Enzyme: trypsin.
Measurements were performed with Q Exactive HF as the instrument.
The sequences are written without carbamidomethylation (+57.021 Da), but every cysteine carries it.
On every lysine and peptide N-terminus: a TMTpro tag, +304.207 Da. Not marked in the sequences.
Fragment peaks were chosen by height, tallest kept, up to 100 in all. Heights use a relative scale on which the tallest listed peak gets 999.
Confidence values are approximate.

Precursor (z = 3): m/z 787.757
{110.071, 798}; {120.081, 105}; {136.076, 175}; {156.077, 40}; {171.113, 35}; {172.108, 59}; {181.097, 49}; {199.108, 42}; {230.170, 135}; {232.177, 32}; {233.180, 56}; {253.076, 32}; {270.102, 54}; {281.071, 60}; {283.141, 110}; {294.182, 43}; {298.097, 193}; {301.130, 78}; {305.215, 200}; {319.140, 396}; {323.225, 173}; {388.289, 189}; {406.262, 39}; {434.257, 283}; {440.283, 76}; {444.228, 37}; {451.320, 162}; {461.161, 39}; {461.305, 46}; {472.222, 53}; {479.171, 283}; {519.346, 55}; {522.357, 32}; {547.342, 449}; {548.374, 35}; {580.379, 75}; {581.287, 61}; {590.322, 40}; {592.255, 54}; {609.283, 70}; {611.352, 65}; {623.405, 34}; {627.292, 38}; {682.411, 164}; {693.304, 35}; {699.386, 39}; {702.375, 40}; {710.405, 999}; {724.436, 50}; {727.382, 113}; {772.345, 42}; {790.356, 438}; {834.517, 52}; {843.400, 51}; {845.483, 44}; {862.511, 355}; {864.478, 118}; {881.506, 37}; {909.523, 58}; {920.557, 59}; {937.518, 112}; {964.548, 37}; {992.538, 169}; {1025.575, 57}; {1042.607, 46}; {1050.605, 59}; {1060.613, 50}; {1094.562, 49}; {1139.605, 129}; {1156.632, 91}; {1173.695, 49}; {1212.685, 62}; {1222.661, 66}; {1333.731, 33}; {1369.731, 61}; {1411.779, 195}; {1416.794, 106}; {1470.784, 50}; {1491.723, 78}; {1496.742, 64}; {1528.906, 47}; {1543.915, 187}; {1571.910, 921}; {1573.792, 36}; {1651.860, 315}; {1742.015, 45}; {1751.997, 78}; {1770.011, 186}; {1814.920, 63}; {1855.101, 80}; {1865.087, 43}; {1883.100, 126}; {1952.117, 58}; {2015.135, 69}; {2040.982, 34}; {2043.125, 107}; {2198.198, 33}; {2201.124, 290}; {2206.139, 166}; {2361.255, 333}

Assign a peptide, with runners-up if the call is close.
ELYPGQFKPTICHY, 0.99

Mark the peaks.
H immonium at 110.07 | F immonium at 120.08 | Y immonium at 136.08 | internal PT-CO at 171.11 | internal PT-H2O at 181.10 | internal PT at 199.11 | internal CH-CO at 270.10 | internal PGQ at 283.14 | internal CH at 298.10 | y2-H2O at 301.13 | intact tag at 305.22 | y2 at 319.14 | a1 at 406.26 | b1 at 434.26 | y3-H2O at 461.16 | internal PTIC at 472.22 | y3 at 479.17 | a2 at 519.35 | b2 at 547.34 | internal FK at 580.38 | y4 at 592.26 | internal PTICH at 609.28 | a3 at 682.41 | y5 at 693.30 | b3 at 710.41 | y6-H2O at 772.35 | y6 at 790.36 | internal PGQFK at 862.51 | b5 at 864.48 | a6 at 964.55 | b6 at 992.54 | b7 at 1139.61 | y7 at 1222.66 | y8 at 1369.73 | a8 at 1543.92 | b8 at 1571.91 | y11 at 1651.86 | a10 at 1742.02 | b10-H2O at 1752.00 | b10 at 1770.01 | y12 at 1814.92 | a11 at 1855.10 | b11-H2O at 1865.09 | b11 at 1883.10 | a12 at 2015.14 | b12 at 2043.13 | parent at 2361.26

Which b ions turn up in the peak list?
b1, b2, b3, b5, b6, b7, b8, b10, b11 and b12.

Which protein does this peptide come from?
NAD-dependent protein deacetylase sirtuin-2 (Sirt2, Q5RJQ4), residues 100 to 113.

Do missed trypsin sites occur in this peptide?
Missed cleavages: none.

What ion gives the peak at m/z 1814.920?
Peak at m/z 1814.920, assigned y12: the last 12 residues (YPGQFKPTICHY), charge 1+.